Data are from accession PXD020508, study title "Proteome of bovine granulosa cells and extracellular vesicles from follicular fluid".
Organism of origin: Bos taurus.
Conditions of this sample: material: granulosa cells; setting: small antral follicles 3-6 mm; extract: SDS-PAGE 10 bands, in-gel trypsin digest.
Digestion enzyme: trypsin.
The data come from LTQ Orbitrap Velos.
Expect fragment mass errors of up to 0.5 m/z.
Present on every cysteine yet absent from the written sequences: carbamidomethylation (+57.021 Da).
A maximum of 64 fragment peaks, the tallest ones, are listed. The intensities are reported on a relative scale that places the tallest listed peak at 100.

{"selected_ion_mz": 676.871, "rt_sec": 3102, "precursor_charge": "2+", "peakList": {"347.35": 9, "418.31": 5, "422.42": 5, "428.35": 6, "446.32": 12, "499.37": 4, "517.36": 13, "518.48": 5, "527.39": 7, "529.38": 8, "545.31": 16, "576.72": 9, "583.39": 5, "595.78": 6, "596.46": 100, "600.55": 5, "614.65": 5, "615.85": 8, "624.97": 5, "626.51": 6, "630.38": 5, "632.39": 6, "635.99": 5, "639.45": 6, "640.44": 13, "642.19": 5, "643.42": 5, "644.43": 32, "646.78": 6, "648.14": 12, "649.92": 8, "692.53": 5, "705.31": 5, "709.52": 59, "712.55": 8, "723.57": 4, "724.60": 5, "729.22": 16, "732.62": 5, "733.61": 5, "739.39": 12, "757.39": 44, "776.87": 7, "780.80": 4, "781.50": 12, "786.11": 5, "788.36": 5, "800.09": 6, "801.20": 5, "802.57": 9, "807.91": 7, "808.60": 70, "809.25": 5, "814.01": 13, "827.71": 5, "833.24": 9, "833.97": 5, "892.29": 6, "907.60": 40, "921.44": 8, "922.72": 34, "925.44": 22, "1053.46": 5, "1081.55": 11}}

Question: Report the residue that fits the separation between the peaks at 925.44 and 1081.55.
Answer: A gap of 156.11 fits arginine (R), residue mass 156.10.

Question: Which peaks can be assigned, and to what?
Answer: 428.35: y3; 499.37: y4; 643.42: y6; 757.39: y8; 596.46: b5; 925.44: b10; 1081.55: b11; 739.39: y8-H2O or a8

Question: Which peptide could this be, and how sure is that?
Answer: RRPEGGGGSARPR - 85%